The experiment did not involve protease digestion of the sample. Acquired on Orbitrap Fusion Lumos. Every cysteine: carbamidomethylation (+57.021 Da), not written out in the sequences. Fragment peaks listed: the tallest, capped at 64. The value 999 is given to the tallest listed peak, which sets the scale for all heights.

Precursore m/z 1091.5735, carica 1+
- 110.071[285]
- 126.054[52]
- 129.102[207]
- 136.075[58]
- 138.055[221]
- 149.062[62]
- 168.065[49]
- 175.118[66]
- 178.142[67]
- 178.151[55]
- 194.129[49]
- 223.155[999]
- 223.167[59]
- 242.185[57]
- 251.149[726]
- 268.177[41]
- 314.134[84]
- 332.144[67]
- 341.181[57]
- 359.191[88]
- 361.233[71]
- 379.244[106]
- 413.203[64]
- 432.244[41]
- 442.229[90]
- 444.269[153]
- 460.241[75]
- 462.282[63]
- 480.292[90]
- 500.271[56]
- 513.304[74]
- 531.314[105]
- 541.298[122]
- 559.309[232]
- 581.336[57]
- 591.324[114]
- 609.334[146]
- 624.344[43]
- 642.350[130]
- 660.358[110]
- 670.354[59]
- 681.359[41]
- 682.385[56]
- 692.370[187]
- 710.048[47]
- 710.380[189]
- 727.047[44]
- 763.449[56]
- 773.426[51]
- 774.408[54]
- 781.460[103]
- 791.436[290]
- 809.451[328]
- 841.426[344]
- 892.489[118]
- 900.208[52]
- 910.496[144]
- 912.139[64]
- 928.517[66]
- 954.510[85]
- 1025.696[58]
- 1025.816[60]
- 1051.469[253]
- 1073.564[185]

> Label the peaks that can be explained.
y7 (841.426), y8 +I (954.510), b2 +HI (251.149), b3 +K (379.244), b4 +T (480.292), b5 +E (609.334), b6 +T (710.380), b7 +V (809.451), b8 +T (910.496), b4-H2O (462.282), b5-H2O (591.324), b6-H2O (692.370), b7-H2O (791.436), b8-H2O (892.489), a2 (223.155), a5 (581.336), a6 (682.385), prec-H2O (1073.564), int(IK) (242.185), int(TET-H2O) (314.134), int(TET) (332.144), int(KTE-H2O) (341.181), int(KTE) (359.191), int(KTET) (460.241), imm. H (110.071), imm. Y (136.075)

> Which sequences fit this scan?
HIKTETVTY
Estimated probability: 0.99

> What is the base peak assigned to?
The peak at m/z 223.155 is a2: the first 2 residues (HI), charge 1+, minus CO.

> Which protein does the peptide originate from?
Trafficking kinesin-binding protein 2 (TRAK2, O60296, Homo sapiens), residues 233 to 241.

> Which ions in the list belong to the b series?
b2, b3, b4, b5, b6, b7 and b8.

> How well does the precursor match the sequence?
Theoretical m/z 1091.5732; mass error +0.3 ppm.